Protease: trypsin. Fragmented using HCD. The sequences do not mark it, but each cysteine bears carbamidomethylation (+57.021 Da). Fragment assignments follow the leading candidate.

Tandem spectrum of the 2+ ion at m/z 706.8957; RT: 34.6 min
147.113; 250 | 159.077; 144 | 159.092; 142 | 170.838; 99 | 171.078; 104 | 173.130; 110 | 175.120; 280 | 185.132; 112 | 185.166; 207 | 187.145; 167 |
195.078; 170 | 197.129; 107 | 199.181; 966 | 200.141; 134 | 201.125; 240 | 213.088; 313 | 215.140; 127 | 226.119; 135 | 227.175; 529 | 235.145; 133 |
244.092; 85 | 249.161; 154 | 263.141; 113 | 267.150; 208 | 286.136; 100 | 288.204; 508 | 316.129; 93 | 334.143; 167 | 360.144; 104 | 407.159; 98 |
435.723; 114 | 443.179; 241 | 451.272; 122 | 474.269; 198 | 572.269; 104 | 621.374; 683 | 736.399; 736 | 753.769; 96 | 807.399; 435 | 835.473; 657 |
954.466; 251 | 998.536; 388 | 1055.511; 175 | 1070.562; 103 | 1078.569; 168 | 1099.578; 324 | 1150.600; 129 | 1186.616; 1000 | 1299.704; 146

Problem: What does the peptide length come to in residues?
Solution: Residue count: 12.

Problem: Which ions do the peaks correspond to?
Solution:
ion	m/z
y1	175.120
y3	451.272
y5	621.374
y6	736.399
y7	835.473
y8	998.536
y9	1099.578
y10	1186.616
y11	1299.704
b2	227.175
a2	199.181
int. LS-CO	173.130
int. LS	201.125
int. YV-CO	235.145
int. YV	263.141

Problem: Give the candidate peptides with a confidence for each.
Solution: ILSTYVDGIIYR
Chance of being right: 0.99

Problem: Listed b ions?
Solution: b2.

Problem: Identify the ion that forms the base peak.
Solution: The peak at m/z 1186.616 comes from y10, that is, the last 10 residues (STYVDGIIYR), charge 1+.

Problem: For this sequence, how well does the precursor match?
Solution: We calculate m/z 706.8928, so the error is +4.1 ppm.